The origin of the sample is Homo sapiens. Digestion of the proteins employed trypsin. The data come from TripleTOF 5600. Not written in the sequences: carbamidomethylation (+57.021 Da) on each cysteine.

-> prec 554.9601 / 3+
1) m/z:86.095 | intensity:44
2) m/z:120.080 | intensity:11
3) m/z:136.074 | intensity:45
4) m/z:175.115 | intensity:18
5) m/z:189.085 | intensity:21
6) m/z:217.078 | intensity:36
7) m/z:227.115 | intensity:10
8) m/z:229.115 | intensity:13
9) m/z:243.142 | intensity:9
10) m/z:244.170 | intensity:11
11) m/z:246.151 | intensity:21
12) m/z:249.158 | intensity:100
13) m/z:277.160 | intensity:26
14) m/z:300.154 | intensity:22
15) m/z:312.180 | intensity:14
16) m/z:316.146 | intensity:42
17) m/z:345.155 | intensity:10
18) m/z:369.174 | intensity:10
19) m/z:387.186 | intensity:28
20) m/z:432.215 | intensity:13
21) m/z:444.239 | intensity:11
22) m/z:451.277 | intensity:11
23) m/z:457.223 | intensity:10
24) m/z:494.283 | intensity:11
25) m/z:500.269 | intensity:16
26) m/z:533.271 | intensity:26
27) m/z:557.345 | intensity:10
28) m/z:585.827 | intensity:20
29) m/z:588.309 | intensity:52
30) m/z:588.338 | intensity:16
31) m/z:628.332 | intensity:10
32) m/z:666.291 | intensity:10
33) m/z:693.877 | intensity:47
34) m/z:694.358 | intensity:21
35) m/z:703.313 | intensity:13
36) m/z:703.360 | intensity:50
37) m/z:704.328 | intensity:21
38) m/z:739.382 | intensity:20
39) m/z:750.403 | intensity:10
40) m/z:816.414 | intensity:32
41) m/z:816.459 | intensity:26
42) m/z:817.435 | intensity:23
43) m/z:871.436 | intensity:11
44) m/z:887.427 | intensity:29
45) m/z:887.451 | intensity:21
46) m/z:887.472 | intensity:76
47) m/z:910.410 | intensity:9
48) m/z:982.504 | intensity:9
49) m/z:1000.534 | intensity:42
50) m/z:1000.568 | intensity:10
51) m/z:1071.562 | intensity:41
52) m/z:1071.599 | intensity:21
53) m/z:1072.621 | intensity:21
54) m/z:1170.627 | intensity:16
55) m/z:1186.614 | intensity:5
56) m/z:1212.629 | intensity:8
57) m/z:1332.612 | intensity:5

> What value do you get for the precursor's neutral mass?
Using (m/z − 1.00728) × 3, the mass is 1661.858 Da.

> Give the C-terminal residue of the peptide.
Arginine (R).

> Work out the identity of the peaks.
312.180 -> y(2); 588.338 -> y(4); 703.360 -> y(5); 887.472 -> y(7); 444.239 -> y(7)^2+; 1000.568 -> y(8); 1071.599 -> y(9); 585.827 -> y(10)^2+; 693.877 -> y(12)^2+; 750.403 -> y(13)^2+; 277.160 -> b(2); 249.158 -> a(2); 86.095 -> immonium L/I; 136.074 -> immonium Y

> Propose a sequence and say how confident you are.
  YISEVALALDYLHR [0.99]